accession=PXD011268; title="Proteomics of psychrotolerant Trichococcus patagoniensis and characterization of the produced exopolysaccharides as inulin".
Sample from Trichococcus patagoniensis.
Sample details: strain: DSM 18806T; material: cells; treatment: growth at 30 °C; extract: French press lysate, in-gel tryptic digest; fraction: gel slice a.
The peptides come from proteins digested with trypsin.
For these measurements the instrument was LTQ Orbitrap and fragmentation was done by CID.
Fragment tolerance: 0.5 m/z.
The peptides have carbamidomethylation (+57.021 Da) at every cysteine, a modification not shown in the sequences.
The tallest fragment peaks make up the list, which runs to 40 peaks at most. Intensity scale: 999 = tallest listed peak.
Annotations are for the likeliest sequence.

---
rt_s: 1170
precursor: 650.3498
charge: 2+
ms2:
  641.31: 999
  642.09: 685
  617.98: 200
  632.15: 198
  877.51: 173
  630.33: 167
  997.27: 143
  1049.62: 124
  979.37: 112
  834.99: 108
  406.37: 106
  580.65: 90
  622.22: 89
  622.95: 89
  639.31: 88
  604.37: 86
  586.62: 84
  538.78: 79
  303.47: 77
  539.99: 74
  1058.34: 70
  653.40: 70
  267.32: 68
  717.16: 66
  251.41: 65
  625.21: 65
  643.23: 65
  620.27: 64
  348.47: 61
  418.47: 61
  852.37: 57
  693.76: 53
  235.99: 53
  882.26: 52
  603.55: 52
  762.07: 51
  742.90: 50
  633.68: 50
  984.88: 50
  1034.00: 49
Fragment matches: 641.31 [prec-H2O(2+)]; 630.33 [y5]; 997.27 [b9]; 979.37 [b9-H2O]; 586.62 [y10(2+)]; 1058.34 [y9]; 653.40 [b6-NH3]; 882.26 [b8]
Possible peptides:
* QLSEVLPDDKR, highly likely
PTMs: none; Monoisotopic mass: 1298.6830 Da; Precursor error: +1.6 ppm; Share of listed intensity explained: 34%; Backbone bonds with an ion: 5 of 10